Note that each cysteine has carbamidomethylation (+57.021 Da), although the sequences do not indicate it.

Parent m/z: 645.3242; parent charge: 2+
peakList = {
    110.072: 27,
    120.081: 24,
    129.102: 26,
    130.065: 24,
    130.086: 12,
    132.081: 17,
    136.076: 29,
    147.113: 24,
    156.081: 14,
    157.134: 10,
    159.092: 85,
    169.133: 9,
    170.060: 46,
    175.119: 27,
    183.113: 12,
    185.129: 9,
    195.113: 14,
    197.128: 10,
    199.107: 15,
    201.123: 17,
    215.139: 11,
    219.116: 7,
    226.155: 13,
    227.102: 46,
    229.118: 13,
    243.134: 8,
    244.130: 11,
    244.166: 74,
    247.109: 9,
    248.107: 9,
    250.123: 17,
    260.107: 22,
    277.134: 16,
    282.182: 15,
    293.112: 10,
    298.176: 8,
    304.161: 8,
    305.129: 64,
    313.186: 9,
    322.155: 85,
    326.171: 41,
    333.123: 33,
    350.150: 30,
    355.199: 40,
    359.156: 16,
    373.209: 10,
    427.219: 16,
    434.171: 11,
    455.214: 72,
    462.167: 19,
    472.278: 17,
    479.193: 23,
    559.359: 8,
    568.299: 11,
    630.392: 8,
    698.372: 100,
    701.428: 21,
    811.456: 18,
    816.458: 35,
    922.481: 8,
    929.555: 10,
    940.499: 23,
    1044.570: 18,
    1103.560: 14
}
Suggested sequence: WYEIPEVEPK
Reliability: 0.99
Formula: C62H88N12O18; Mass error: -0.1 ppm; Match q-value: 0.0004
Identified fragments: y1-H2O+ 129.102 | y1-NH3+ 130.086 | imm. Y 136.076 | y1+ 147.113 | imm. W 159.092 | y2-H2O+ 226.155 | y2+ 244.166 | a2+ 322.155 | internal PEV 326.171 | b2+ 350.150 | y3-H2O+ 355.199 | y3+ 373.209 | internal PEVE 455.214 | y4+ 472.278 | b3+ 479.193 | y6+ 698.372 | y7+ 811.456 | y8-H2O+ 922.481 | y8+ 940.499 | y9+ 1103.560

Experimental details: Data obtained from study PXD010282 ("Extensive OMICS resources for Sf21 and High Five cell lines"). The study covers Spodoptera frugiperda and Trichoplusia ni. The sample: strain: Sf21; material: cells; extract: tryptic peptides, high pH reversed-phase prefractionated; method: MaxQuant Andromeda peak list, HCD FTMS. Digestion was done with trypsin. These are deconvoluted peaks, so an ion of higher charge, the precursor included, can appear at its 1+ m/z.